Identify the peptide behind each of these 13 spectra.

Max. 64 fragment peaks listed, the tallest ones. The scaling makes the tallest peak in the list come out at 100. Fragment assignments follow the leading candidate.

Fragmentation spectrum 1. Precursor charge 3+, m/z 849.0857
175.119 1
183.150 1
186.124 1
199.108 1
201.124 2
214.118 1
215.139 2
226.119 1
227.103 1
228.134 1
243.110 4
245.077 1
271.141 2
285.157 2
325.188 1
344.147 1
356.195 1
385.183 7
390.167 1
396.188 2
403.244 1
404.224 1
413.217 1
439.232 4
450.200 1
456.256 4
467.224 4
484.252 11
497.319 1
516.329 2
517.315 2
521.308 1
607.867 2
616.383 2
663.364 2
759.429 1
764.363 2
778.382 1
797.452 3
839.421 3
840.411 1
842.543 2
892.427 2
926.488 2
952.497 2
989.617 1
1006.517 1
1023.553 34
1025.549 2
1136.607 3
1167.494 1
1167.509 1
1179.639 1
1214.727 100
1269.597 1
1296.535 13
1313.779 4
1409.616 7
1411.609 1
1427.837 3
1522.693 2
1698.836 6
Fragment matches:
| m/z | ion |
|---|---|
| 521.31 | y4 |
| 797.45 | y6 |
| 926.49 | y7 |
| 1023.55 | y8 |
| 403.24 | b3 |
| 516.33 | b4 |
| 663.36 | b5 |
| 778.38 | b6 |
| 892.43 | b7 |
| 1167.49 | b9 |
| 1296.54 | b10 |
| 1409.62 | b11 |
| 1522.69 | b12 |
| 1006.52 | y8-NH3 |
| 390.17 | int. PEY |
| 764.36 | int. PEYLNF |
Suggested sequence: RVFIM[+15.9949]DNC[+57.0215]DELIPEYLNFIK
Probability correct: 99%

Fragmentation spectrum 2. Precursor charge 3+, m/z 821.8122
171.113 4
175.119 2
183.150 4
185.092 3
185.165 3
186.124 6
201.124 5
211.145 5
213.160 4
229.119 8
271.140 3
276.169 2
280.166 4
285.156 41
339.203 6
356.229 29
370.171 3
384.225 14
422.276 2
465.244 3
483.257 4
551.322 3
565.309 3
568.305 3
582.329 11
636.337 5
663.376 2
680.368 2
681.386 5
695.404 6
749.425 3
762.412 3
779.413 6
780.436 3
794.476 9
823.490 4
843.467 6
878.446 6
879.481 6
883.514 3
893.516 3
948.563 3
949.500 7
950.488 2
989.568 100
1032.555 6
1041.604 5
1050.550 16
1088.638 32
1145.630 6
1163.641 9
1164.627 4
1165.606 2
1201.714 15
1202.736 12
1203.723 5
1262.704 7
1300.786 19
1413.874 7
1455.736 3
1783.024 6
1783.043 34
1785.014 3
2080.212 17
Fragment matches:
| m/z | ion |
|---|---|
| 422.28 | y3 |
| 551.32 | y4 |
| 680.37 | y5 |
| 989.57 | y8 |
| 1088.64 | y9 |
| 1201.71 | y10 |
| 1300.79 | y11 |
| 1413.87 | y12 |
| 1783.04 | y16 |
| 948.56 | y17++ |
| 2080.21 | y19 |
| 171.11 | b2 |
| 285.16 | b3 |
| 384.23 | b4 |
| 568.31 | b6 |
| 681.39 | b7 |
| 949.50 | b10 |
| 1050.55 | b11 |
| 1163.64 | b12 |
| 1262.70 | b13 |
| 762.41 | y6-NH3 |
| 883.51 | y16-NH3++ |
| 663.38 | b7-H2O |
| 1032.56 | b11-H2O |
| 1145.63 | b12-H2O |
| 356.23 | a4 |
| 183.15 | int. IP-CO |
| 185.09 | int. PS |
| 185.17 | int. LV-CO |
| 201.12 | int. SI |
| 211.15 | int. IP |
| 213.16 | int. LV |
| 229.12 | int. VE |
| 271.14 | int. GNV |
| 276.17 | int. FK |
| 370.17 | int. PNGT |
| 483.26 | int. PNGTL |
| 582.33 | int. PNGTLV |
Suggested sequence: LGNVPSIPNGTLVIVPLVEEFKK
Probability correct: 99%

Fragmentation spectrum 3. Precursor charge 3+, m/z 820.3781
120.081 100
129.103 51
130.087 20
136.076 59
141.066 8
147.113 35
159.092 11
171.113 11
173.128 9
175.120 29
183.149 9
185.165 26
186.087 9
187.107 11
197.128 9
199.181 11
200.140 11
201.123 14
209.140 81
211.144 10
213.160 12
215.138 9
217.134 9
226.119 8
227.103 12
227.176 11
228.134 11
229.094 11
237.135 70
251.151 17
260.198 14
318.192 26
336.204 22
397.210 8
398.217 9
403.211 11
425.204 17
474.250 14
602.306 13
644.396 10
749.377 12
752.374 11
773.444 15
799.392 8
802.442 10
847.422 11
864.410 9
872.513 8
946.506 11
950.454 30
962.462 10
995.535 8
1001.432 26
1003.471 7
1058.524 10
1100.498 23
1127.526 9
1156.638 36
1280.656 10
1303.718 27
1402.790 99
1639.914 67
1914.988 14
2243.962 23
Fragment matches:
| m/z | ion |
|---|---|
| 175.12 | y1 |
| 403.21 | y3 |
| 474.25 | y4 |
| 602.31 | y5 |
| 749.38 | y6 |
| 950.45 | y8 |
| 120.08 | imm F |
| 136.08 | imm Y |
Suggested sequence: GAEPFNGPVGTYDGFSNFQAPMR
Probability correct: 90%

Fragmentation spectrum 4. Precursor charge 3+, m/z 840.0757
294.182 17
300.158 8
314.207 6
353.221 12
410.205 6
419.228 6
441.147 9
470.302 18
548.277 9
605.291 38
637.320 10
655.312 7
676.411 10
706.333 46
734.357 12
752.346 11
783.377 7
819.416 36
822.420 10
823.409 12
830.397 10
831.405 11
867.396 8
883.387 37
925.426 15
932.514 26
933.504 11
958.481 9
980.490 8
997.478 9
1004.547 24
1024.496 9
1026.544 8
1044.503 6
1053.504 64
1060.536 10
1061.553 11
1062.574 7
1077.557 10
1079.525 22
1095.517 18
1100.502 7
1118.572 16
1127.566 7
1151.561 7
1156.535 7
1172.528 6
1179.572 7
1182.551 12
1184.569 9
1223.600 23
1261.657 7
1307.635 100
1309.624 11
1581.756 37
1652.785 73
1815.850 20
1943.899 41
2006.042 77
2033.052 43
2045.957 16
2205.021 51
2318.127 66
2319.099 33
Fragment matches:
| m/z | ion |
|---|---|
| 294.18 | y2 |
| 637.32 | y5 |
| 752.35 | y6 |
| 883.39 | y7 |
| 1053.50 | y9 |
| 1182.55 | y10 |
| 2205.02 | y20 |
| 2318.13 | y21 |
| 314.21 | b3 |
| 1024.50 | b10 |
| 548.28 | b11++ |
| 1223.60 | b12 |
| 300.16 | int. IEG |
Suggested sequence: TVLSANAEHTAQIEGLMDDIDFK
Probability correct: 99%

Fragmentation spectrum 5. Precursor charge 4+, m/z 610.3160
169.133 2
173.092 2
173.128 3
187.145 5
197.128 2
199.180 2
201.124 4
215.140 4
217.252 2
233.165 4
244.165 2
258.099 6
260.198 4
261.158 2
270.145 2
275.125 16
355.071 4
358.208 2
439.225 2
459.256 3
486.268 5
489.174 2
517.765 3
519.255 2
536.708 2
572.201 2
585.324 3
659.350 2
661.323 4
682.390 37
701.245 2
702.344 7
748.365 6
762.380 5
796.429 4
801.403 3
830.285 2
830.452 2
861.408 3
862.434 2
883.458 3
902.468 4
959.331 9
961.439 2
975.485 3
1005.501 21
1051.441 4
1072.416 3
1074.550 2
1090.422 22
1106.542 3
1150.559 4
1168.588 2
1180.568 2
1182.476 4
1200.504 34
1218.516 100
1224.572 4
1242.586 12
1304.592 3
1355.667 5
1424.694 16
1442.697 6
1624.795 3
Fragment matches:
| m/z | ion |
|---|---|
| 244.17 | y2 |
| 358.21 | y3 |
| 486.27 | y4 |
| 682.39 | y6 |
| 796.43 | y7 |
| 883.46 | y8 |
| 275.13 | b2 |
| 1242.59 | b11 |
| 1355.67 | b12 |
| 1442.70 | b13 |
| 1224.57 | b11-H2O |
| 1424.69 | b13-H2O |
| 1624.80 | b15-H2O |
Suggested sequence: HHPSTTHLTTELSLSNPVQNPK
Probability correct: 99%

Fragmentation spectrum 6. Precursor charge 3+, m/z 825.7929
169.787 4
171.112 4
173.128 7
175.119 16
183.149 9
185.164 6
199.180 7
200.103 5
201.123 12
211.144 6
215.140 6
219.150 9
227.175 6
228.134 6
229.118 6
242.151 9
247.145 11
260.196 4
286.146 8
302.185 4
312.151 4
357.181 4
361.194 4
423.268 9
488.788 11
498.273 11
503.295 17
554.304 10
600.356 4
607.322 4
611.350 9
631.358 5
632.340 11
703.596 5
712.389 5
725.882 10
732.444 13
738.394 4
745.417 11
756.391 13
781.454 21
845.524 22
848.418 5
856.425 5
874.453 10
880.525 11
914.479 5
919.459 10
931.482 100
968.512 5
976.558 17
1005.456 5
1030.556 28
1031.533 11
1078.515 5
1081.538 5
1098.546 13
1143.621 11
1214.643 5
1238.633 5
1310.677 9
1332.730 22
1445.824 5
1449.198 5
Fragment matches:
| m/z | ion |
|---|---|
| 175.12 | y1 |
| 503.30 | y4 |
| 632.34 | y5 |
| 745.42 | y6 |
| 874.45 | y7 |
| 931.48 | y8 |
| 1030.56 | y9 |
| 1143.62 | y10 |
| 732.44 | b7 |
| 845.52 | b8 |
| 423.27 | b8++ |
| 976.56 | b9 |
| 488.79 | b9++ |
| 631.36 | b12++ |
| 1332.73 | b13 |
| 1445.82 | b14 |
| 286.15 | y2-NH3 |
| 173.13 | int. LS-CO |
| 183.15 | int. PL-CO |
| 199.18 | int. LI-CO |
| 201.12 | int. LS |
| 211.14 | int. PL |
| 227.18 | int. LI |
| 228.13 | int. VQ |
| 229.12 | int. LD |
| 242.15 | int. GAL |
Suggested sequence: AHLSPLILMLDGALVGELETVQR
Probability correct: 99%

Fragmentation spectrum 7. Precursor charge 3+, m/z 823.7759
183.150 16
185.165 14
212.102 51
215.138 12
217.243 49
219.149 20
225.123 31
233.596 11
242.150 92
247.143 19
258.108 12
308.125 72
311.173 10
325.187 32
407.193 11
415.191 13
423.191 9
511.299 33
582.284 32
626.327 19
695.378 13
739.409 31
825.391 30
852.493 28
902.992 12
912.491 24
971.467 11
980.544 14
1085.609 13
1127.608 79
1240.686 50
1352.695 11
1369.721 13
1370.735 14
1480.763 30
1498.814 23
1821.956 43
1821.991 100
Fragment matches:
| m/z | ion |
|---|---|
| 511.30 | y4 |
| 626.33 | y5 |
| 739.41 | y6 |
| 852.49 | y7 |
| 980.54 | y8 |
| 1127.61 | y9 |
| 1240.69 | y10 |
| 1369.72 | y11 |
| 1821.99 | y15 |
| 242.15 | b2 |
| 1352.70 | y11-NH3 |
| 1480.76 | y12-NH3 |
| 902.99 | y15-NH3++ |
| 225.12 | b2-NH3 |
| 311.17 | b3-H2O |
| 212.10 | int. PN |
| 258.11 | int. QE |
| 308.13 | int. SGY |
| 325.19 | int. PNI |
| 407.19 | int. SGYV |
| 582.28 | int. PNIQE |
| 1370.74 | y11 13C |
Suggested sequence: LQSGYVPNIQELFQILDNHLK
Probability correct: 99%

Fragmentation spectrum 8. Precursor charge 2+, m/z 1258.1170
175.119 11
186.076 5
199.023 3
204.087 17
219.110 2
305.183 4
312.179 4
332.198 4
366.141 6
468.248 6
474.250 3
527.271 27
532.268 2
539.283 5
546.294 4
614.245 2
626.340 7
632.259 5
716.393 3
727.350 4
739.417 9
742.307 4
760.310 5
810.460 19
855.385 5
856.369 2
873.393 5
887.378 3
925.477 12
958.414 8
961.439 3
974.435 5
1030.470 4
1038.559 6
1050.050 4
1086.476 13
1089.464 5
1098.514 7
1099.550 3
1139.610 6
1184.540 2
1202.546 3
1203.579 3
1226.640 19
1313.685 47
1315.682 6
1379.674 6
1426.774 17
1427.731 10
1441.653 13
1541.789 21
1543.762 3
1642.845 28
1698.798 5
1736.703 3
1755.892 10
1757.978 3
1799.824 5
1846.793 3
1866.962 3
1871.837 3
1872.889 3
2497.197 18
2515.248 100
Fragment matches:
| m/z | ion |
|---|---|
| 175.12 | y1 |
| 312.18 | y2 |
| 527.27 | y4 |
| 626.34 | y5 |
| 739.42 | y6 |
| 810.46 | y7 |
| 925.48 | y8 |
| 1038.56 | y9 |
| 1139.61 | y10 |
| 1226.64 | y11 |
| 1313.69 | y12 |
| 1426.77 | y13 |
| 1541.79 | y14 |
| 1642.85 | y15 |
| 1755.89 | y16 |
| 1050.05 | y19++ |
| 632.26 | b6 |
| 760.31 | b7 |
| 873.39 | b8 |
| 974.44 | b9 |
| 1089.46 | b10 |
| 1202.55 | b11 |
| 1866.96 | y17-NH3 |
| 614.25 | b6-H2O |
| 742.31 | b7-H2O |
| 855.39 | b8-H2O |
| 856.37 | b8-NH3 |
| 1184.54 | b11-H2O |
| 1872.89 | b18-NH3 |
Suggested sequence: TAEDSQQLTDISSTLDALVSQHR
Probability correct: 99%

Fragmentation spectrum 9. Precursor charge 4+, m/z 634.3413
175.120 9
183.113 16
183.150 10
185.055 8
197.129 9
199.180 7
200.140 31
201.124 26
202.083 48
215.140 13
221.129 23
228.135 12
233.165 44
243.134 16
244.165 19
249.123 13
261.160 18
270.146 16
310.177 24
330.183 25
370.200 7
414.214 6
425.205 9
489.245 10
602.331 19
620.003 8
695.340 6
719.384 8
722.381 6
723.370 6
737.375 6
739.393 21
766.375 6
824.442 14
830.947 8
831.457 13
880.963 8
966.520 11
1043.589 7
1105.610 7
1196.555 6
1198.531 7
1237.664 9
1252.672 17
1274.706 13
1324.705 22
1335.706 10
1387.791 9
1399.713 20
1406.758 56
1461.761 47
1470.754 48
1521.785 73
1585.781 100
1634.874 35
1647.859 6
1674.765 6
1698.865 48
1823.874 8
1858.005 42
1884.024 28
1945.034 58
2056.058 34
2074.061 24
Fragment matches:
| m/z | ion |
|---|---|
| 244.17 | y2 |
| 489.25 | y4 |
| 602.33 | y5 |
| 739.39 | y6 |
| 370.20 | y6++ |
| 966.52 | y8 |
| 1237.66 | y11 |
| 1324.71 | y12 |
| 1461.76 | y13 |
| 1647.86 | y15 |
| 824.44 | y15++ |
| 880.96 | y16++ |
| 1858.01 | y17 |
| 620.00 | y17+++ |
| 1945.03 | y18 |
| 2074.06 | y19 |
| 201.12 | b2 |
| 722.38 | y13-H2O++ |
| 2056.06 | y19-H2O |
| 183.11 | b2-H2O |
| 330.18 | b3-H2O |
Suggested sequence: VTFLESPISVHSGTINIHINMPK
Probability correct: 99%

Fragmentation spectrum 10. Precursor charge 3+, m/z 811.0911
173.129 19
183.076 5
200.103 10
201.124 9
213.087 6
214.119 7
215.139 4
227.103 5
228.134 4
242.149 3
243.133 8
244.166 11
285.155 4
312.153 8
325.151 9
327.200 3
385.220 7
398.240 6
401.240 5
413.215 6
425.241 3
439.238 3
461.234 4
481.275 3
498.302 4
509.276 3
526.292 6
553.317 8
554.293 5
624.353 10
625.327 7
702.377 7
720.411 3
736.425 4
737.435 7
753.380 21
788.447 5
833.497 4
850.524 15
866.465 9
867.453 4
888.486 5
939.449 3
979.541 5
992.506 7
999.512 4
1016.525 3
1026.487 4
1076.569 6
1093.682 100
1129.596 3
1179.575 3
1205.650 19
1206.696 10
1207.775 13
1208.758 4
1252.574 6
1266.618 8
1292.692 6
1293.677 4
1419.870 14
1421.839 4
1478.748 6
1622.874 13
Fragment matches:
| m/z | ion |
|---|---|
| 385.22 | y3 |
| 553.32 | y5 |
| 624.35 | y6 |
| 753.38 | y7 |
| 866.47 | y8 |
| 979.54 | y9 |
| 1205.65 | y11 |
| 1292.69 | y12 |
| 1478.75 | y13 |
| 201.12 | b2 |
| 439.24 | y4-NH3 |
| 481.28 | y9-H2O++ |
| 173.13 | a2 |
| 312.15 | int. PDV |
| 425.24 | int. IPDV |
Suggested sequence: SIPDVLEAQWSPELLEAPAHTK
Probability correct: 90%

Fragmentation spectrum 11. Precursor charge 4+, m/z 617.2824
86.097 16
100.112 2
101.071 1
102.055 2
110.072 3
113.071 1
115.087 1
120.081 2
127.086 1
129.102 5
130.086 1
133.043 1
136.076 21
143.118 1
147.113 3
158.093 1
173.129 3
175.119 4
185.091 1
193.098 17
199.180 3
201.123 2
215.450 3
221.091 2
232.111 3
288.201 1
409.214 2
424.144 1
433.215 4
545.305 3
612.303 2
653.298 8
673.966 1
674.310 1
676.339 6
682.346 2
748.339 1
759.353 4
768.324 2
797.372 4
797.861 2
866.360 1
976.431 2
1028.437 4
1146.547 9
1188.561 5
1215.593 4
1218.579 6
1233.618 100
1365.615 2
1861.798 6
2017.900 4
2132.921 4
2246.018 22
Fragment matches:
| m/z | ion |
|---|---|
| 175.12 | y1 |
| 433.22 | y4 |
| 653.30 | y6 |
| 768.32 | y7 |
| 1028.44 | y9 |
| 1861.80 | y17 |
| 2017.90 | y18 |
| 2132.92 | y19 |
| 2246.02 | y20 |
| 221.09 | b2 |
| 158.09 | y1-NH3 |
| 759.35 | b14-H2O++ |
| 193.10 | a2 |
| 86.10 | imm L/I |
| 136.08 | imm Y |
Suggested sequence: GYIDRPSAGSYRDPYDGYGNSR
Probability correct: 90%

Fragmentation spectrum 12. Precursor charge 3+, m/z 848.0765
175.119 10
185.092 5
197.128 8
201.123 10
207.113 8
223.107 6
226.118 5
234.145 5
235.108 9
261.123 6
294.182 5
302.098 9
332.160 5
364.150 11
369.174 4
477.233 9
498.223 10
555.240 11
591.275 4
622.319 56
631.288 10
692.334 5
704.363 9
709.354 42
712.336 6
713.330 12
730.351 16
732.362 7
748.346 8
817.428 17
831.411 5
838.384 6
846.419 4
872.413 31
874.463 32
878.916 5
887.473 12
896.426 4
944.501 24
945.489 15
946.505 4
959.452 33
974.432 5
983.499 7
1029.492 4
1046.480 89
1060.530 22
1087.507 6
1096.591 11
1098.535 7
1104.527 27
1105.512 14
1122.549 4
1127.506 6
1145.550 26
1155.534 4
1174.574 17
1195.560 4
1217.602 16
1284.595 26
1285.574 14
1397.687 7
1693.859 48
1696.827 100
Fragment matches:
| m/z | ion |
|---|---|
| 294.18 | y2 |
| 622.32 | y6 |
| 709.35 | y7 |
| 872.41 | y8 |
| 959.45 | y9 |
| 1046.48 | y10 |
| 1145.55 | y11 |
| 631.29 | b6 |
| 730.35 | b7 |
| 983.50 | b10 |
| 1098.54 | b11 |
| 1155.53 | b12 |
| 1284.60 | b13 |
| 1397.69 | b14 |
| 692.33 | y7-NH3 |
| 712.34 | b7-H2O |
| 713.33 | b7-NH3 |
| 185.09 | int. SP |
| 197.13 | int. PV |
| 201.12 | int. SL |
| 207.11 | int. SF-CO |
| 235.11 | int. SF |
| 302.10 | int. DGE |
| 498.22 | int. PVDGE |
Suggested sequence: C[+57.0215]VGSLNVGPVDGEIVSSYSPGSSFK
Probability correct: 99%

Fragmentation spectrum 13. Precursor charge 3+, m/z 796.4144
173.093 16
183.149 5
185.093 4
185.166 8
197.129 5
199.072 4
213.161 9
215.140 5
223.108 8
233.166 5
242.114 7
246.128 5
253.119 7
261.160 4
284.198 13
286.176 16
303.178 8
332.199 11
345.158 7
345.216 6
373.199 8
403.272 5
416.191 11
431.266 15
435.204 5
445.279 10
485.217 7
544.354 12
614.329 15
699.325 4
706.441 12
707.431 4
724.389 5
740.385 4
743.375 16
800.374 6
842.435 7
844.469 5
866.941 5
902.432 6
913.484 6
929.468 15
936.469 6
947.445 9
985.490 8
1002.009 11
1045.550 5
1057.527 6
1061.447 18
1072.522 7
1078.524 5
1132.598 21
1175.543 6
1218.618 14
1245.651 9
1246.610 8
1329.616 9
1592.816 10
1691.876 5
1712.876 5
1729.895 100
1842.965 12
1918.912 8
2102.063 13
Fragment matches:
| m/z | ion |
|---|---|
| 544.35 | y4 |
| 1045.55 | y9 |
| 1132.60 | y10 |
| 1729.90 | y15 |
| 1842.97 | y16 |
| 1002.01 | y17++ |
| 2102.06 | y18 |
| 173.09 | b2 |
| 286.18 | b3 |
| 614.33 | y11-H2O++ |
| 1712.88 | y15-NH3 |
| 913.48 | y16-NH3++ |
| 284.20 | int. AIV |
| 485.22 | int. C[+57.0215]IPN |
Suggested sequence: TAIVC[+57.0215]IPNC[+57.0215]LLSSGEIDQIRK
Probability correct: 90%

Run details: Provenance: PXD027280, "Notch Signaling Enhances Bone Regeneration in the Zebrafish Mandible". The sample originates from Danio rerio. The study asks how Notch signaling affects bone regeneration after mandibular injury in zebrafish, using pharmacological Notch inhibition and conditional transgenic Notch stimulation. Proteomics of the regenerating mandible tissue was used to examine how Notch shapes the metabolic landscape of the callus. Protease for the digest: trypsin. The instrument was Q Exactive HF. The peak lists were processed by MaxQuant, which moves fragments of known charge to their 1+ m/z.